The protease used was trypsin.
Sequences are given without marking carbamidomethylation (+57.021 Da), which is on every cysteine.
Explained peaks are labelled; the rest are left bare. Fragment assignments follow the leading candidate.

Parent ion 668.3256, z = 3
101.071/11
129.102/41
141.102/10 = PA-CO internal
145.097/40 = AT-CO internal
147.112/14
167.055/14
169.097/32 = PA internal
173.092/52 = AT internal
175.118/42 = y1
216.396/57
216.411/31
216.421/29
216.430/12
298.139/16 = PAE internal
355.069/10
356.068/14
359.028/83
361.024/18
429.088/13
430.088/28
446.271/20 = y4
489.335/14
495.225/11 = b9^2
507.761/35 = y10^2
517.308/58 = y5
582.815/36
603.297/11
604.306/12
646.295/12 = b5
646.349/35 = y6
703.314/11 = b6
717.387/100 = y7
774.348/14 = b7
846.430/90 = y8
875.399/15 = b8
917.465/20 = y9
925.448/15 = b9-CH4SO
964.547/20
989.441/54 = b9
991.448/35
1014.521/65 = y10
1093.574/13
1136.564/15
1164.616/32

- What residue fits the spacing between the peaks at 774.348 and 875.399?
  Spacing 101.051 -> threonine (T), residue mass 101.048.

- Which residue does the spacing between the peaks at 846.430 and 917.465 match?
  The gap comes to 71.035. The residue that fits is alanine (A), residue mass 71.037.

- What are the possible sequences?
  #1 NRDLM(ox)GATNPAEAEAGTIR: very strong

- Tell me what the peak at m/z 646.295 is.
  The annotation at m/z 646.295 is b5, which stands for the first 5 residues (NRDLM), charge 1+.

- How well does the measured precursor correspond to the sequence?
  By calculation the m/z is 668.3252, which means an error of +0.6 ppm.